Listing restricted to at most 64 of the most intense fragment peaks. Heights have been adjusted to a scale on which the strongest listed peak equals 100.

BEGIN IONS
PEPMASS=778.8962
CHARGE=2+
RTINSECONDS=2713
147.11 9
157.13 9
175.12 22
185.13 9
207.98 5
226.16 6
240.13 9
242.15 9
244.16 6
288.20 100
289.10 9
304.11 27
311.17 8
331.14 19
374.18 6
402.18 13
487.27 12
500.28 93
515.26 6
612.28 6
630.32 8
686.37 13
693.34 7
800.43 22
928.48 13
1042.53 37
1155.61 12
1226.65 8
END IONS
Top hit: LGC[Carbamidomethyl]ALNQNSVPDIR (0.99)
Formula: C64H109N21O22S; Mass error: +0.1 ppm; Share of listed intensity explained: 75%; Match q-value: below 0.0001; Observed mass: 1555.778 Da; Order not shown by the fragments: L1-C3, N8-V10, P11-D12
Annotation: 175.12 = y1 | 288.20 = y2 | 500.28 = y4 | 800.43 = y7 | 928.48 = y8 | 1042.53 = y9 | 1155.61 = y10 | 1226.65 = y11 | 331.14 = b3 | 402.18 = b4 | 612.28 = b6-NH3 | 374.18 = a4 | 157.13 = internal-AL-CO | 185.13 = internal-AL | 289.10 = internal-GC[Carbamidomethyl]A

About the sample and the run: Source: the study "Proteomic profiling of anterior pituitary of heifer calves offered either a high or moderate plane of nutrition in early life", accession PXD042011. Sample source (organism): Bos taurus. Recorded for this sample: material: anterior pituitary; time: 21 weeks of age. Proteolysis was carried out with trypsin. Spectra were acquired by HCD fragmentation; the instrument was Q Exactive HF.